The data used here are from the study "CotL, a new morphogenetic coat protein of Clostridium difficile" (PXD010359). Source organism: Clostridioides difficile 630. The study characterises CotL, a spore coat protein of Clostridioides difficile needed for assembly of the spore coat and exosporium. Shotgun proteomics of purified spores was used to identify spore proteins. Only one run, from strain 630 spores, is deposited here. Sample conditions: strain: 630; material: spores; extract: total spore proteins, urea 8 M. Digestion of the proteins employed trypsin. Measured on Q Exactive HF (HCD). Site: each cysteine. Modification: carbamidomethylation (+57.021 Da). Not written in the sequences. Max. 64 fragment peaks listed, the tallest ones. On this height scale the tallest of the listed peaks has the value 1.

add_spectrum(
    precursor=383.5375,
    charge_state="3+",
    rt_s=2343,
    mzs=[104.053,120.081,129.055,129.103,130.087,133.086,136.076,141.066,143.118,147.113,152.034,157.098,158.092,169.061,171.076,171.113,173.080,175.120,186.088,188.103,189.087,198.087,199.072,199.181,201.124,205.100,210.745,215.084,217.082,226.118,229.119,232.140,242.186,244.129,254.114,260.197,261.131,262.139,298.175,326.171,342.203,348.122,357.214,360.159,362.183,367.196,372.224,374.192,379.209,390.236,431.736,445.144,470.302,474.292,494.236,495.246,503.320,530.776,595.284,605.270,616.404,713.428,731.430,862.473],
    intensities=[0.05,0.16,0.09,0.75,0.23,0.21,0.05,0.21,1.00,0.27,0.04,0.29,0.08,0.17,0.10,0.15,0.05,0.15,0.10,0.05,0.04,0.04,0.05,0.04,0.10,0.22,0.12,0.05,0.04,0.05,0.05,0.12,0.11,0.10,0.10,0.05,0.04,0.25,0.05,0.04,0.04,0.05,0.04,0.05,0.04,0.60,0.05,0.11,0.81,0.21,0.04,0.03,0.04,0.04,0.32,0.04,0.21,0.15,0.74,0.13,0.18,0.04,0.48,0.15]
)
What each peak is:
y1: 147.113
y2: 262.139
y3: 390.236
y4: 503.320
y5: 616.404
y6: 731.430
y7: 862.473
y7++: 431.736
b2: 186.088
y1-H2O: 129.103
y1-NH3: 130.087
y2-H2O: 244.129
y3-H2O: 372.224
y6-H2O: 713.428
y6-H2O++: 357.214
y9-NH3++: 530.776
b2-NH3: 169.061
a2: 158.092
internal-DLL: 342.203
internal-TMD: 348.122
internal-MDL: 360.159
immonium M: 104.053
Assignment: ANTMDLLKDK (confidence 99%)
Modified residues: none
Molecular formula: C48H85N13O17S
Precursor error: -0.0 ppm
Explained intensity: 35%
Protein's organism: Clostridioides difficile